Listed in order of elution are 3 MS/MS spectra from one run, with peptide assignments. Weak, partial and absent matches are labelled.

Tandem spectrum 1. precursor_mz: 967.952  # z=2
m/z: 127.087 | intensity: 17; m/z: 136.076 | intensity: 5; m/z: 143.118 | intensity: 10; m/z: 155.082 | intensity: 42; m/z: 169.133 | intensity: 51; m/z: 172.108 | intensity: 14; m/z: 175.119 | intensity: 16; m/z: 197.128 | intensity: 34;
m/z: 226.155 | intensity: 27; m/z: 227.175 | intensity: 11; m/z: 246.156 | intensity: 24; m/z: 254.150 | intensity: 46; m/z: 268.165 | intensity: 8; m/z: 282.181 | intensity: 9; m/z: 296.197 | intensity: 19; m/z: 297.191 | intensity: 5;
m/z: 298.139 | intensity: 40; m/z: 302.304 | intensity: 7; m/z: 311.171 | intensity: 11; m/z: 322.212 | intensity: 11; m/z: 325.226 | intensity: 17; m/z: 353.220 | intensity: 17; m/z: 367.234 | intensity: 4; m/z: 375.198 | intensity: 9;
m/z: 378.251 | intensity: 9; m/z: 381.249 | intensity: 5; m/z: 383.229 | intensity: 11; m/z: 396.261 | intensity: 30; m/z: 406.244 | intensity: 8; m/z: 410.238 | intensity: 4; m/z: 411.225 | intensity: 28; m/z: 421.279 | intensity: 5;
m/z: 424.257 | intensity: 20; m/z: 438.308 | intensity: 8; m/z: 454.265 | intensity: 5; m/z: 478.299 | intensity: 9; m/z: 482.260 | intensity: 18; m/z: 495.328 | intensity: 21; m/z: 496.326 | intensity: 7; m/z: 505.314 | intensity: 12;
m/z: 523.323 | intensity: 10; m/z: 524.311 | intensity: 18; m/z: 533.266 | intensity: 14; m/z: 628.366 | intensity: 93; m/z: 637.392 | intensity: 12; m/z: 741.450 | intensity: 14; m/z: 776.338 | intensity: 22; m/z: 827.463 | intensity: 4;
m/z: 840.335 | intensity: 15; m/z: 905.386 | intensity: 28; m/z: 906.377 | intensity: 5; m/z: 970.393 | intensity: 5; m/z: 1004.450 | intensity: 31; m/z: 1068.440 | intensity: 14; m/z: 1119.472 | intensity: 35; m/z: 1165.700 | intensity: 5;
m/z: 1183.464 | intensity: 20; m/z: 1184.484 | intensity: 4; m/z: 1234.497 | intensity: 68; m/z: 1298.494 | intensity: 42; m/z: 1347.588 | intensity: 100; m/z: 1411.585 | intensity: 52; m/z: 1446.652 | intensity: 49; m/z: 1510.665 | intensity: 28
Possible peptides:
* GLGPVVLDDVEC[+57.0215]M[+15.9949]GTEAR selected as M+1 (prob. 99%)
Fragment ions:
m/z: 127.087 | intensity: 17 | ion: unknown; m/z: 136.076 | intensity: 5 | ion: unknown; m/z: 143.118 | intensity: 10 | ion: a2+; m/z: 155.082 | intensity: 42 | ion: unknown; m/z: 169.133 | intensity: 51 | ion: unknown; m/z: 172.108 | intensity: 14 | ion: unknown; m/z: 175.119 | intensity: 16 | ion: y1+; m/z: 197.128 | intensity: 34 | ion: unknown;
m/z: 226.155 | intensity: 27 | ion: unknown; m/z: 227.175 | intensity: 11 | ion: unknown; m/z: 246.156 | intensity: 24 | ion: y2+; m/z: 254.150 | intensity: 46 | ion: int(GPV); m/z: 268.165 | intensity: 8 | ion: int(LGP); m/z: 282.181 | intensity: 9 | ion: unknown; m/z: 296.197 | intensity: 19 | ion: int(PVV); m/z: 297.191 | intensity: 5 | ion: unknown;
m/z: 298.139 | intensity: 40 | ion: unknown; m/z: 302.304 | intensity: 7 | ion: unknown; m/z: 311.171 | intensity: 11 | ion: unknown; m/z: 322.212 | intensity: 11 | ion: unknown; m/z: 325.226 | intensity: 17 | ion: unknown; m/z: 353.220 | intensity: 17 | ion: int(GPVV); m/z: 367.234 | intensity: 4 | ion: int(LGPV); m/z: 375.198 | intensity: 9 | ion: y3+;
m/z: 378.251 | intensity: 9 | ion: unknown; m/z: 381.249 | intensity: 5 | ion: unknown; m/z: 383.229 | intensity: 11 | ion: unknown; m/z: 396.261 | intensity: 30 | ion: a5+; m/z: 406.244 | intensity: 8 | ion: b5-H2O+; m/z: 410.238 | intensity: 4 | ion: unknown; m/z: 411.225 | intensity: 28 | ion: unknown; m/z: 421.279 | intensity: 5 | ion: unknown;
m/z: 424.257 | intensity: 20 | ion: b5+; m/z: 438.308 | intensity: 8 | ion: unknown; m/z: 454.265 | intensity: 5 | ion: unknown; m/z: 478.299 | intensity: 9 | ion: unknown; m/z: 482.260 | intensity: 18 | ion: unknown; m/z: 495.328 | intensity: 21 | ion: a6+; m/z: 496.326 | intensity: 7 | ion: unknown; m/z: 505.314 | intensity: 12 | ion: b6-H2O+;
m/z: 523.323 | intensity: 10 | ion: b6+; m/z: 524.311 | intensity: 18 | ion: unknown; m/z: 533.266 | intensity: 14 | ion: y5+; m/z: 628.366 | intensity: 93 | ion: unknown; m/z: 637.392 | intensity: 12 | ion: unknown; m/z: 741.450 | intensity: 14 | ion: unknown; m/z: 776.338 | intensity: 22 | ion: y7-CH4SO+; m/z: 827.463 | intensity: 4 | ion: unknown;
m/z: 840.335 | intensity: 15 | ion: y7+; m/z: 905.386 | intensity: 28 | ion: unknown; m/z: 906.377 | intensity: 5 | ion: unknown; m/z: 970.393 | intensity: 5 | ion: unknown; m/z: 1004.450 | intensity: 31 | ion: y9-CH4SO+; m/z: 1068.440 | intensity: 14 | ion: y9+; m/z: 1119.472 | intensity: 35 | ion: y10-CH4SO+; m/z: 1165.700 | intensity: 5 | ion: unknown;
m/z: 1183.464 | intensity: 20 | ion: y10+; m/z: 1184.484 | intensity: 4 | ion: unknown; m/z: 1234.497 | intensity: 68 | ion: y11-CH4SO+; m/z: 1298.494 | intensity: 42 | ion: y11+; m/z: 1347.588 | intensity: 100 | ion: y12-CH4SO+; m/z: 1411.585 | intensity: 52 | ion: y12+; m/z: 1446.652 | intensity: 49 | ion: y13-CH4SO+; m/z: 1510.665 | intensity: 28 | ion: y13+

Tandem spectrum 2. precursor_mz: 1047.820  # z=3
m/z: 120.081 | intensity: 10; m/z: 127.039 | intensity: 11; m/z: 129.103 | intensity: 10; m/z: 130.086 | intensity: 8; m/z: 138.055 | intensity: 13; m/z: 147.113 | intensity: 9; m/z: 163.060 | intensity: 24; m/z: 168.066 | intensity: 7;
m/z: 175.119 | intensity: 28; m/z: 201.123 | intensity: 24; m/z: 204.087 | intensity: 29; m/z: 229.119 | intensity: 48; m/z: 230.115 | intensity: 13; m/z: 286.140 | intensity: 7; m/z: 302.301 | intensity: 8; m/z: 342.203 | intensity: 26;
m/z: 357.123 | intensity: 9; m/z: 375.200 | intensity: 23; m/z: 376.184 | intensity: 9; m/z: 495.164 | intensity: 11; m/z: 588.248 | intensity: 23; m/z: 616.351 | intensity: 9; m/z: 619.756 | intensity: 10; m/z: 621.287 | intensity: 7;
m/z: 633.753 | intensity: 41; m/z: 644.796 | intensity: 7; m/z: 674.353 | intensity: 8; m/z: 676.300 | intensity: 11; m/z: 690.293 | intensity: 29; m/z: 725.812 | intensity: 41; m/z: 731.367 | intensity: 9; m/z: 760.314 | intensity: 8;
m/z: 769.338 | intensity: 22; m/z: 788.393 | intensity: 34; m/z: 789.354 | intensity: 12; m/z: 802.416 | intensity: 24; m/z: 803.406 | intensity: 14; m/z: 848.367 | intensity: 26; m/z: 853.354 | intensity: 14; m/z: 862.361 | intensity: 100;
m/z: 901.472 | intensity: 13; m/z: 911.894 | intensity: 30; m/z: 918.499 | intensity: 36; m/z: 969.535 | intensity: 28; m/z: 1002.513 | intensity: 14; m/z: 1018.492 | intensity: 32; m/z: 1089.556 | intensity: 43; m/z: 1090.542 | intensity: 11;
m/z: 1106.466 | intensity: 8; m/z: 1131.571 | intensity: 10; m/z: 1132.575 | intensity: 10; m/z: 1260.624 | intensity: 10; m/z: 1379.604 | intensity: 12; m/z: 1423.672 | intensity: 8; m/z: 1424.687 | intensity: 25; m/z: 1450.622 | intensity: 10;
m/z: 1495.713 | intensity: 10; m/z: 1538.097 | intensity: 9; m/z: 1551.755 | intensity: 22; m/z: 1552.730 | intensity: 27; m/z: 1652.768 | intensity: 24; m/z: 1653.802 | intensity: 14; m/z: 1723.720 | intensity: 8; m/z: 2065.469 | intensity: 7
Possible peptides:
* C[+57.0215]N[-17.0265]VSSLHTSHC[+57.0215]LASGEVMVSTLGDLQGNGK (prob. 70%)
Fragment ions:
m/z: 120.081 | intensity: 10 | ion: unknown; m/z: 127.039 | intensity: 11 | ion: unknown; m/z: 129.103 | intensity: 10 | ion: y1-H2O+; m/z: 130.086 | intensity: 8 | ion: y1-NH3+; m/z: 138.055 | intensity: 13 | ion: unknown; m/z: 147.113 | intensity: 9 | ion: y1+; m/z: 163.060 | intensity: 24 | ion: unknown; m/z: 168.066 | intensity: 7 | ion: unknown;
m/z: 175.119 | intensity: 28 | ion: unknown; m/z: 201.123 | intensity: 24 | ion: int(SL); m/z: 204.087 | intensity: 29 | ion: unknown; m/z: 229.119 | intensity: 48 | ion: int(EV); m/z: 230.115 | intensity: 13 | ion: unknown; m/z: 286.140 | intensity: 7 | ion: int(GEV); m/z: 302.301 | intensity: 8 | ion: unknown; m/z: 342.203 | intensity: 26 | ion: unknown;
m/z: 357.123 | intensity: 9 | ion: b3+; m/z: 375.200 | intensity: 23 | ion: y4+; m/z: 376.184 | intensity: 9 | ion: unknown; m/z: 495.164 | intensity: 11 | ion: unknown; m/z: 588.248 | intensity: 23 | ion: unknown; m/z: 616.351 | intensity: 9 | ion: unknown; m/z: 619.756 | intensity: 10 | ion: unknown; m/z: 621.287 | intensity: 7 | ion: unknown;
m/z: 633.753 | intensity: 41 | ion: b11++; m/z: 644.796 | intensity: 7 | ion: unknown; m/z: 674.353 | intensity: 8 | ion: unknown; m/z: 676.300 | intensity: 11 | ion: unknown; m/z: 690.293 | intensity: 29 | ion: b12++; m/z: 725.812 | intensity: 41 | ion: b13++; m/z: 731.367 | intensity: 9 | ion: y7+; m/z: 760.314 | intensity: 8 | ion: b14-H2O++;
m/z: 769.338 | intensity: 22 | ion: b14++; m/z: 788.393 | intensity: 34 | ion: y8+; m/z: 789.354 | intensity: 12 | ion: unknown; m/z: 802.416 | intensity: 24 | ion: unknown; m/z: 803.406 | intensity: 14 | ion: unknown; m/z: 848.367 | intensity: 26 | ion: unknown; m/z: 853.354 | intensity: 14 | ion: b16-H2O++; m/z: 862.361 | intensity: 100 | ion: b16++;
m/z: 901.472 | intensity: 13 | ion: y9+; m/z: 911.894 | intensity: 30 | ion: b17++; m/z: 918.499 | intensity: 36 | ion: unknown; m/z: 969.535 | intensity: 28 | ion: unknown; m/z: 1002.513 | intensity: 14 | ion: y10+; m/z: 1018.492 | intensity: 32 | ion: y20++; m/z: 1089.556 | intensity: 43 | ion: y11+; m/z: 1090.542 | intensity: 11 | ion: unknown;
m/z: 1106.466 | intensity: 8 | ion: b10+; m/z: 1131.571 | intensity: 10 | ion: unknown; m/z: 1132.575 | intensity: 10 | ion: unknown; m/z: 1260.624 | intensity: 10 | ion: unknown; m/z: 1379.604 | intensity: 12 | ion: unknown; m/z: 1423.672 | intensity: 8 | ion: unknown; m/z: 1424.687 | intensity: 25 | ion: unknown; m/z: 1450.622 | intensity: 10 | ion: b13+;
m/z: 1495.713 | intensity: 10 | ion: unknown; m/z: 1538.097 | intensity: 9 | ion: unknown; m/z: 1551.755 | intensity: 22 | ion: unknown; m/z: 1552.730 | intensity: 27 | ion: unknown; m/z: 1652.768 | intensity: 24 | ion: unknown; m/z: 1653.802 | intensity: 14 | ion: unknown; m/z: 1723.720 | intensity: 8 | ion: b16+; m/z: 2065.469 | intensity: 7 | ion: unknown

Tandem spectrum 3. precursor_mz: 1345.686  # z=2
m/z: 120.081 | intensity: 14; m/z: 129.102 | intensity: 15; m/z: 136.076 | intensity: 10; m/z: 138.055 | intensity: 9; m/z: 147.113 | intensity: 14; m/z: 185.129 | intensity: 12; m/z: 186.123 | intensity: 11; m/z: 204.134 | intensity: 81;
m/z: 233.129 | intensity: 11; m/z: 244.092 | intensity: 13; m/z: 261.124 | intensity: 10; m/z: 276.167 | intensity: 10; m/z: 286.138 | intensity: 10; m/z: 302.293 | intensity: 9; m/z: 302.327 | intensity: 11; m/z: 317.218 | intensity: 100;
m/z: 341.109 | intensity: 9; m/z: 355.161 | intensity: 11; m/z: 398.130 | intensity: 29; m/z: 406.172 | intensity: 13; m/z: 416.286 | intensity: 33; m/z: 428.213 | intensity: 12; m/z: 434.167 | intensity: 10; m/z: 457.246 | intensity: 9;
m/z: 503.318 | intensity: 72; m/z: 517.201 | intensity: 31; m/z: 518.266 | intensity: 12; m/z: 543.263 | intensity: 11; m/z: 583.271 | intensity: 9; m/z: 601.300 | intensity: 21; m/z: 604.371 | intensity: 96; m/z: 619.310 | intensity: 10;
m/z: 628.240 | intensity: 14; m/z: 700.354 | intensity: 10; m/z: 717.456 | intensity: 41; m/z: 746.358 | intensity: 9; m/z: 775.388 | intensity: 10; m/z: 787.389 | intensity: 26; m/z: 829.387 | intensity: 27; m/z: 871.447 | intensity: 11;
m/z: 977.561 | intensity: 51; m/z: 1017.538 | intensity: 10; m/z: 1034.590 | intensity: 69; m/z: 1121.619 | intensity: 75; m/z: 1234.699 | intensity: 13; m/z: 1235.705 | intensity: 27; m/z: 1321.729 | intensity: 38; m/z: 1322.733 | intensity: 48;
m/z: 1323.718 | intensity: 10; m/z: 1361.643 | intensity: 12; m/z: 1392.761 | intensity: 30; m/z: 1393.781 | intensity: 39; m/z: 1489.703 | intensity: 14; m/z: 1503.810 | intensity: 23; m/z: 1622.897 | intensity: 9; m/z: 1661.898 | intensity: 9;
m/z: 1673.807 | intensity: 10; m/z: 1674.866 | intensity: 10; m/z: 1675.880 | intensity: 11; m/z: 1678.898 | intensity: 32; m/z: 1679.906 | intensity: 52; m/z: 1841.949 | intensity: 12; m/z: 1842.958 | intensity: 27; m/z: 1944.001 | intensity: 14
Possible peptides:
* LAQDGGGFTYGTQASLSGPYLTSVLGK selected as M+2 (prob. 95%)
Fragment ions:
m/z: 120.081 | intensity: 14 | ion: imm(F); m/z: 129.102 | intensity: 15 | ion: y1-H2O+; m/z: 136.076 | intensity: 10 | ion: imm(Y); m/z: 138.055 | intensity: 9 | ion: unknown; m/z: 147.113 | intensity: 14 | ion: y1+; m/z: 185.129 | intensity: 12 | ion: b2+; m/z: 186.123 | intensity: 11 | ion: y2-H2O+; m/z: 204.134 | intensity: 81 | ion: y2+;
m/z: 233.129 | intensity: 11 | ion: int(PY-CO); m/z: 244.092 | intensity: 13 | ion: int(QD); m/z: 261.124 | intensity: 10 | ion: int(PY); m/z: 276.167 | intensity: 10 | ion: unknown; m/z: 286.138 | intensity: 10 | ion: unknown; m/z: 302.293 | intensity: 9 | ion: unknown; m/z: 302.327 | intensity: 11 | ion: unknown; m/z: 317.218 | intensity: 100 | ion: y3+;
m/z: 341.109 | intensity: 9 | ion: unknown; m/z: 355.161 | intensity: 11 | ion: unknown; m/z: 398.130 | intensity: 29 | ion: unknown; m/z: 406.172 | intensity: 13 | ion: unknown; m/z: 416.286 | intensity: 33 | ion: y4+; m/z: 428.213 | intensity: 12 | ion: b4+; m/z: 434.167 | intensity: 10 | ion: unknown; m/z: 457.246 | intensity: 9 | ion: unknown;
m/z: 503.318 | intensity: 72 | ion: y5+; m/z: 517.201 | intensity: 31 | ion: unknown; m/z: 518.266 | intensity: 12 | ion: unknown; m/z: 543.263 | intensity: 11 | ion: unknown; m/z: 583.271 | intensity: 9 | ion: unknown; m/z: 601.300 | intensity: 21 | ion: unknown; m/z: 604.371 | intensity: 96 | ion: y6+; m/z: 619.310 | intensity: 10 | ion: unknown;
m/z: 628.240 | intensity: 14 | ion: unknown; m/z: 700.354 | intensity: 10 | ion: unknown; m/z: 717.456 | intensity: 41 | ion: y7+; m/z: 746.358 | intensity: 9 | ion: b8+; m/z: 775.388 | intensity: 10 | ion: unknown; m/z: 787.389 | intensity: 26 | ion: unknown; m/z: 829.387 | intensity: 27 | ion: b9-H2O+; m/z: 871.447 | intensity: 11 | ion: unknown;
m/z: 977.561 | intensity: 51 | ion: y9+; m/z: 1017.538 | intensity: 10 | ion: unknown; m/z: 1034.590 | intensity: 69 | ion: y10+; m/z: 1121.619 | intensity: 75 | ion: y11+; m/z: 1234.699 | intensity: 13 | ion: y12+; m/z: 1235.705 | intensity: 27 | ion: y12+ isotope; m/z: 1321.729 | intensity: 38 | ion: y13+; m/z: 1322.733 | intensity: 48 | ion: y13+ isotope;
m/z: 1323.718 | intensity: 10 | ion: unknown; m/z: 1361.643 | intensity: 12 | ion: unknown; m/z: 1392.761 | intensity: 30 | ion: y14+; m/z: 1393.781 | intensity: 39 | ion: unknown; m/z: 1489.703 | intensity: 14 | ion: unknown; m/z: 1503.810 | intensity: 23 | ion: y15-NH3+; m/z: 1622.897 | intensity: 9 | ion: unknown; m/z: 1661.898 | intensity: 9 | ion: y17-NH3+;
m/z: 1673.807 | intensity: 10 | ion: unknown; m/z: 1674.866 | intensity: 10 | ion: unknown; m/z: 1675.880 | intensity: 11 | ion: unknown; m/z: 1678.898 | intensity: 32 | ion: y17+; m/z: 1679.906 | intensity: 52 | ion: y17+ isotope; m/z: 1841.949 | intensity: 12 | ion: y18+; m/z: 1842.958 | intensity: 27 | ion: y18+ isotope; m/z: 1944.001 | intensity: 14 | ion: unknown

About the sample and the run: The sample is from Mus musculus. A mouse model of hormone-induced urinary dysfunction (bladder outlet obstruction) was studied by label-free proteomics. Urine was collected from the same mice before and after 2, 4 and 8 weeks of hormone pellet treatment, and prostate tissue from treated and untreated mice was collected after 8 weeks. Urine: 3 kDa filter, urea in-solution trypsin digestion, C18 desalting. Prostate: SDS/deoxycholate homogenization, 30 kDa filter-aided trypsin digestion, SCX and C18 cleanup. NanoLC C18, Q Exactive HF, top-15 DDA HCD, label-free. The sample: material: prostate; treatment: untreated; time: 8 weeks. Proteins were proteolysed with trypsin. Tandem mass spectra were obtained by HCD.